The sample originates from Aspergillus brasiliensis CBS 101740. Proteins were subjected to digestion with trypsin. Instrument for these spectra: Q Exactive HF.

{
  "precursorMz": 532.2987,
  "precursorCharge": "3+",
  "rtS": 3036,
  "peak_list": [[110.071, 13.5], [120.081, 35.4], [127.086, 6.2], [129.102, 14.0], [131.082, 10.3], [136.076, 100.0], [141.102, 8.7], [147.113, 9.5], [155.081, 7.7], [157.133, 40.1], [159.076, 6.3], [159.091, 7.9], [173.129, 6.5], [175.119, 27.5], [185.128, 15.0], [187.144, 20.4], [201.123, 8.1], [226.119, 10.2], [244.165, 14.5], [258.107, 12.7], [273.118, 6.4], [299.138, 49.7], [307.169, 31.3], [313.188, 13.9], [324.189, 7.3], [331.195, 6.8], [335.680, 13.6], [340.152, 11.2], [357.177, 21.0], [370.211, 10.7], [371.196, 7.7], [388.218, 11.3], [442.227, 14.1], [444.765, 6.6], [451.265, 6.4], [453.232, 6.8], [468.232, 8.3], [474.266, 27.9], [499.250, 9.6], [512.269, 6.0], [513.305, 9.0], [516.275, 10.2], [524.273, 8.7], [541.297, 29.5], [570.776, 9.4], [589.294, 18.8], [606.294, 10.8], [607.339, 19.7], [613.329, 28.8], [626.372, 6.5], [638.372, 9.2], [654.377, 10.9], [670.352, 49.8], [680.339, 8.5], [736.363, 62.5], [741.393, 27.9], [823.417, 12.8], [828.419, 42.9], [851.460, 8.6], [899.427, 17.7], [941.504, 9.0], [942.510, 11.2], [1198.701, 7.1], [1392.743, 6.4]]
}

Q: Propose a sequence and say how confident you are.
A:
#1 ALQEVILSAGPQGSPK 0.99

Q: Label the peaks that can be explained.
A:
129.10 y1-H2O
147.11 y1
157.13 a2
185.13 b2
226.12 internal-AGP
244.17 y2
273.12 internal-QGS
307.17 y6^2+
313.19 b3
331.20 y3
335.68 y7^2+
357.18 internal-QEV
370.21 y4-H2O
371.20 y8^2+
388.22 y4
442.23 b4
499.25 y5-NH3
513.31 a5
516.28 y5
524.27 b5-NH3
541.30 b5
613.33 y6
654.38 b6
670.35 y7
741.39 y8
828.42 y9
941.50 y10
1392.74 y14-H2O

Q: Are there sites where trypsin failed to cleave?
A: Count: 0.

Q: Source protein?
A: Glucose-methanol-choline oxidoreductase N-terminal domain-containing protein (ASPBRDRAFT_134278, A0A1L9U9G4), residues 264 to 279.